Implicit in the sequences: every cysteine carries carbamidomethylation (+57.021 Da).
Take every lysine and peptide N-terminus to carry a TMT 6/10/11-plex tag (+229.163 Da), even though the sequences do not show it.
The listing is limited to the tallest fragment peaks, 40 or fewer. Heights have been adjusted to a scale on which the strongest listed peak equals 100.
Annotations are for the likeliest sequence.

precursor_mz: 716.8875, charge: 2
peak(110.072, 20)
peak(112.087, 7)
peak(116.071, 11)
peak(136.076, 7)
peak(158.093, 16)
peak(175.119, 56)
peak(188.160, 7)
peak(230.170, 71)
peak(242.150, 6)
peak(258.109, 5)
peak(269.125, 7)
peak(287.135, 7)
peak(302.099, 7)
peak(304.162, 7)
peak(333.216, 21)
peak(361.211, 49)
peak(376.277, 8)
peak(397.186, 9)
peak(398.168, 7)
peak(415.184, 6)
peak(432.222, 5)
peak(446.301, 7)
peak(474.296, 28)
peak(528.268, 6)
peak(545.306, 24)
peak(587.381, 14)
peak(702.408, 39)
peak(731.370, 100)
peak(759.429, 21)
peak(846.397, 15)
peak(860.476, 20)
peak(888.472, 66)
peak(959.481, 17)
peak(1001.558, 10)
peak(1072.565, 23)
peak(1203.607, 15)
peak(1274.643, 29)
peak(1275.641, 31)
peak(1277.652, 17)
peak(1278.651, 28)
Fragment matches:
* 175.119 = y1+
* 304.162 = y2+
* 432.222 = y3+
* 545.306 = y4+
* 731.370 = y6+
* 846.397 = y7+
* 959.481 = y8+
* 1072.565 = y9+
* 361.211 = b1+
* 474.296 = b2+
* 587.381 = b3+
* 702.408 = b4+
* 759.429 = b5+
* 888.472 = b6+
* 1001.558 = b7+
* 158.093 = y1-NH3+
* 287.135 = y2-NH3+
* 333.216 = a1+
* 446.301 = a2+
* 860.476 = a6+
* 242.150 = IQ internal
* 258.109 = QE internal
* 302.099 = DGE internal
* 415.184 = LDGE internal
* 112.087 = immonium R-NH3
* 230.170 = cleaved tag
Possible peptides:
#1 MILDGEIQER: 99%
Modified residues: only the fixed ones
Monoisotopic mass: 1431.7595 Da
Precursor error: +0.7 ppm
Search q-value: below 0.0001
Observed mass: 1431.760 Da

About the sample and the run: The sample originates from Drosophila melanogaster. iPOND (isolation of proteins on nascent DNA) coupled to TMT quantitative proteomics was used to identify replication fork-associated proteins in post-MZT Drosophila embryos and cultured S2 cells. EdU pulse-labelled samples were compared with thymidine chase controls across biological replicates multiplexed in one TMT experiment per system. Experimental condition: extract: iPOND streptavidin pull-down of EdU-labelled nascent chromatin; multiplexed conditions: EdU pulse and thymidine chase replicates. Enzyme: trypsin. Fragmentation | HCD.